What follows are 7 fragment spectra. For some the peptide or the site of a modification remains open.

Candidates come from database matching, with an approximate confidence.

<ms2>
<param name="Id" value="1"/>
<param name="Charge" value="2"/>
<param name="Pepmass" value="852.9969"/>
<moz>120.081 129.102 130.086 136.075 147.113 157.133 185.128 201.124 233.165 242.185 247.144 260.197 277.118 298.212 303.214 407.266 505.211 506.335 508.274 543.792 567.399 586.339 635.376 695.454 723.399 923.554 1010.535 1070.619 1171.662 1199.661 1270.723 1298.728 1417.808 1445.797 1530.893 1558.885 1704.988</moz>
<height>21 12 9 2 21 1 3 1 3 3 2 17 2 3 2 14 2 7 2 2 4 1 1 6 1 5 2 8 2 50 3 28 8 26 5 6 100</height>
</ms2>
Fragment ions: precursor = 1704.988 | b10 = 1199.661 | b11 = 1298.728 | b12 = 1445.797 | y1 = 147.113 | imm(F) = 120.081 | y2 = 260.197 | y3 = 407.266 | y1-18 = 129.102 | y1-17 = 130.086 | a12 = 1417.808 | b9 = 1070.619 | y4 = 506.335 | b6 = 695.454 | b13 = 1558.885 | b8 = 923.554 | a13 = 1530.893 | b5 = 567.399 | b2 = 185.128 | b3 = 298.212 | y2-18 = 242.185 | y8 = 1010.535 | internal PMFE = 505.211 | internal FE = 277.118 | internal VF = 247.144 | a10 = 1171.662 | b12^2 = 723.399 | y5 = 635.376 | a2 = 157.133
First choice: LAILRQPMFEVFIK
Estimated confidence: 0.99
Modifications: none
Elemental formula: C82H133N19O18S
Error: -0.2 ppm
Protein: Uncharacterized protein (NVIE_005330, A0A060HDC1)
Order taken from the database: L1-A2, L4-R5, P7-M8

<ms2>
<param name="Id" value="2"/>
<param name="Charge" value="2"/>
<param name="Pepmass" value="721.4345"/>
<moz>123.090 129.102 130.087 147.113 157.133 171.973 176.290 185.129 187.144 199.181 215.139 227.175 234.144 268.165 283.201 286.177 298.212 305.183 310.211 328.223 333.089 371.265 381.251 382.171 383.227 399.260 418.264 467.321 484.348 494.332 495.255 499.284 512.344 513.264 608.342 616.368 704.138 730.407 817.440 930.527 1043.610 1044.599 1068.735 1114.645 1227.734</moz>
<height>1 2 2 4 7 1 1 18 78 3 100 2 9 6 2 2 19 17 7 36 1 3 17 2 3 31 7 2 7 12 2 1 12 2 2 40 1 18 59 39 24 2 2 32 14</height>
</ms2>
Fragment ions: b2 = 215.139 | a2 = 187.144 | y8 = 817.440 | y6 = 616.368 | y9 = 930.527 | b3 = 328.223 | y11 = 1114.645 | b4 = 399.260 | y10 = 1043.610 | internal LLA = 298.212 | internal LA = 185.129 | y7 = 730.407 | b4-18 = 381.251 | y3 = 305.183 | y12 = 1227.734 | b5 = 512.344 | b5-18 = 494.332 | y2 = 234.144 | y4 = 418.264 | a5 = 484.348 | b3-18 = 310.211 | internal LA-28 = 157.133 | internal TIA-18 = 268.165 | y1 = 147.113 | a4 = 371.265 | internal LL-28 = 199.181 | internal PTIA = 383.227 | y1-18 = 129.102 | internal LL = 227.175 | y1-17 = 130.087 | internal TIA = 286.177
First choice: TLLALLSNPTIASK
Estimated confidence: 0.99
Modifications: none
Elemental formula: C65H116N16O20
Error: -0.5 ppm
Protein: Phosphoribosylformylglycinamidine synthase subunit PurL (purL, A0A060HNR8)
Order taken from the database: T1-L2, P9-T10

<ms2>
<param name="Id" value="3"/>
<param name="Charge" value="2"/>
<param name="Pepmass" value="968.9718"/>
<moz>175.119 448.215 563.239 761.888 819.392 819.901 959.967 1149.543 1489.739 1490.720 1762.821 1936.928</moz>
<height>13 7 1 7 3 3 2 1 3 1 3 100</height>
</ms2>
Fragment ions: precursor = 1936.928 | y1 = 175.119 | y4 = 448.215 | y14^2 = 761.888 | y15^2 iso1 = 819.901 | y15^2 = 819.392 | b17 = 1762.821 | b14 = 1489.739 | precursor-18^2 = 959.967 | y10-17 = 1149.543 | y5 = 563.239
First choice: IADDATALYGNIRDSADR
Estimated confidence: 0.90
Modifications: none
Elemental formula: C80H129N25O31
Error: +0.2 ppm
Protein: Uncharacterized protein (NVIE_000160, A0A060HEY9)
Order taken from the database: I1-D3, A5-R13, S15-D17

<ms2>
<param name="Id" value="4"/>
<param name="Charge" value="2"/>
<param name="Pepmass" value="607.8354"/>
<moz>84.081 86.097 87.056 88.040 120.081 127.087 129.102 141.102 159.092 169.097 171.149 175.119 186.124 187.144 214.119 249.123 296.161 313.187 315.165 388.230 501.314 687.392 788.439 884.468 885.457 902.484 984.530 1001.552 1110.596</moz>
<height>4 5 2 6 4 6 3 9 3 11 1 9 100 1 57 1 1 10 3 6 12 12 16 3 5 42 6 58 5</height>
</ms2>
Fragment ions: a2 = 186.124 | y8 = 1001.552 | b2 = 214.119 | y7 = 902.484 | y6 = 788.439 | y5 = 687.392 | y4 = 501.314 | b3 = 313.187 | y1 = 175.119 | y8-17 = 984.530 | y3 = 388.230 | imm(L/I) = 86.097 | y7-17 = 885.457 | imm(W) = 159.092 | internal VNT = 315.165 | y7-18 = 884.468 | a1 = 87.056 | b3-17 = 296.161
First choice: NVVNTWLNVR
Estimated confidence: 0.99
Modifications: none
Elemental formula: C54H87N17O15
Error: -0.4 ppm
Protein: Large ribosomal subunit protein uL15 (rpl15p, A0A060HG71)
Order taken from the database: N1-V2, N8-V9

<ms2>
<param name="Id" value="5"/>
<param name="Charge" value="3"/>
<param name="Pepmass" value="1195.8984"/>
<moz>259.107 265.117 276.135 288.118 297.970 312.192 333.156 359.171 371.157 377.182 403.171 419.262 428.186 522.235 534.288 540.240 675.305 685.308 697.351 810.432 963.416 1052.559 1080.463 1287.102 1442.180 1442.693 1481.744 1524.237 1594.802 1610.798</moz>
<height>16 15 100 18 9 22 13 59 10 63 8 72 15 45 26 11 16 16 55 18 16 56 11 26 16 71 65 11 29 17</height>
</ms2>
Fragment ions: b2 = 276.135 | y4 = 419.262 | y13 = 1481.744 | b3 = 377.182 | b3-18 = 359.171 | y9 = 1052.559 | y6 = 697.351 | b4-18 = 522.235 | y5 = 534.288 | internal PIT = 312.192 | y7 = 810.432 | y14 = 1610.798 | y26^2 = 1442.180 | b5-18 = 685.308 | b2-17 = 259.107 | internal TY = 265.117 | b4 = 540.240 | internal PASD = 371.157
First choice: FQTYYPITPASDDSEFLESNEVLELYDSGKK
Estimated confidence: 0.90
Modifications: none
Elemental formula: C162H237N35O57
Error: +0.3 ppm
Protein: 2-oxoacid oxidoreductase (ferredoxin) (NVIE_029480, A0A060HUY1)
Order taken from the database: F1-Q2, P6-L17, S19-V22, L23-E24, S28-K31

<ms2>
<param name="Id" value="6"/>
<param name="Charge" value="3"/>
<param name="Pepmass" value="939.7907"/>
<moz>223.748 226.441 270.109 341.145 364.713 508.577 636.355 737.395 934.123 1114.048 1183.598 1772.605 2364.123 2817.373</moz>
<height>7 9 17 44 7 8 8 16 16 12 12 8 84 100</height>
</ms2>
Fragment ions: precursor = 2817.373 | y20 = 2364.123 | b4 = 341.145 | b3 = 270.109 | y12^2 = 737.395 | precursor-17^3 = 934.123 | y19^2 = 1114.048 | y10^2 = 636.355
First choice: DGPAIHMAHLEGDSDRREIEEQLAK
Estimated confidence: 0.90
Modifications: none
Elemental formula: C117H189N37O42S
Error: -0.3 ppm
Protein: Putative inosine-5'-monophosphate dehydrogenase (NVIE_023640, A0A060HJ75)
Order taken from the database: D1-P3, M7-D13, S14-D15, R16-K25

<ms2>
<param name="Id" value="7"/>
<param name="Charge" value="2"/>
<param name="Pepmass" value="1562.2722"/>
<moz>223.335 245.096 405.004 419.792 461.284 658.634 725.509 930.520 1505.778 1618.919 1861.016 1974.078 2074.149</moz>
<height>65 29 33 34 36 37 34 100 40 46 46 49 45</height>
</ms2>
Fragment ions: y10 = 930.520 | y4 = 461.284
First choice: (ac)-SSSNSNSC(cam)SVVLLELGIAAFDGAGNAVASRK
Estimated confidence: 0.60

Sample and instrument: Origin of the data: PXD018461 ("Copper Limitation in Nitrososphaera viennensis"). The material is from Nitrososphaera viennensis EN76. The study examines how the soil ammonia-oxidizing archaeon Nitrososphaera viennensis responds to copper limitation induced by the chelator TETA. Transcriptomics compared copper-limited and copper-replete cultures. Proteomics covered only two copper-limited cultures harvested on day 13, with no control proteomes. The peptides come from proteins digested with trypsin. Tandem mass spectra were obtained on Q Exactive Plus. Processing: isotope clusters collapsed and converted to charge 1; other peaks left as measured.